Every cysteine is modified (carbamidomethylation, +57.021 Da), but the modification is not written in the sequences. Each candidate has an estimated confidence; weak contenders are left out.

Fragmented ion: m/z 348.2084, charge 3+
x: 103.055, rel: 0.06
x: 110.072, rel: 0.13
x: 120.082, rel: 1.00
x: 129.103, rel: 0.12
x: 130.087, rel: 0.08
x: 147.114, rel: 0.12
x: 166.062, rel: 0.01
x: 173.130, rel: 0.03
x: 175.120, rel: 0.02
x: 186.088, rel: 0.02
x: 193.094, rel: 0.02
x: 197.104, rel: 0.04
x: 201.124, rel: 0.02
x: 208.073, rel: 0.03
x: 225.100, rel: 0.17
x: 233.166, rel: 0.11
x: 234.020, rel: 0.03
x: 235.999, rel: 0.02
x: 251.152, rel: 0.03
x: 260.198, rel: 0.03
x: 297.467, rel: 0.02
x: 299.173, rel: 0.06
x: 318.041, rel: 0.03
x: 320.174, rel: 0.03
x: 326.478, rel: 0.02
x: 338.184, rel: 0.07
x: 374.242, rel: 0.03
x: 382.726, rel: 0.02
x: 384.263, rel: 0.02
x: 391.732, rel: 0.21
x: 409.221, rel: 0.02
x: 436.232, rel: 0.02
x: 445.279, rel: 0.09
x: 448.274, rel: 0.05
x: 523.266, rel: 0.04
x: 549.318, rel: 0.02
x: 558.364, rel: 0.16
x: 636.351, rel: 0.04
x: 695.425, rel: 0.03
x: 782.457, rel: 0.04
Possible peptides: {"FISHLANIK": "confident, 99%"}
PTMs: none
Calculated monoisotopic mass: 1041.5971 Da
Precursor mass error: +6.0 ppm
Explained intensity: 88%
Cleavages seen: 8 of 8
Protein match: Carbonic anhydrase 6 (CA6, P23280)
Residues: 180-188
Taxon: Homo sapiens
Precursor neutral mass: 1041.603 Da
Residues the ladder does not order: none
Fragment ions: 120.082: Imm-F | 391.732: y7++ | 225.100: int(SH) | 558.364: y5+ | 110.072: Imm-H | 129.103: y1-H2O+ | 147.114: y1+ | 233.166: a2+ | 445.279: y4+ | 130.087: y1-NH3+ | 338.184: int(ISH) | 299.173: int(LAN) | 448.274: y8++ | 197.104: int(SH-CO) | 782.457: y7+ | 695.425: y6+ | 260.198: y2+ | 173.130: int(IS-CO) | 251.152: int(HL) | 320.174: int(ISH-H2O) | 374.242: y3+ | 382.726: y7-H2O++ | 186.088: int(AN) | 436.232: int(HLAN) | 409.221: int(SHLA) | 201.124: int(IS)

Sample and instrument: Source organism: Homo sapiens. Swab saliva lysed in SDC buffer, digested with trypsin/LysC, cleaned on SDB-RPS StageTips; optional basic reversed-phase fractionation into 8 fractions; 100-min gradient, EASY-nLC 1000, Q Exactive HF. Sample conditions: material: saliva; clinical group: healthy; fraction: 5. Fragmentation mode: HCD.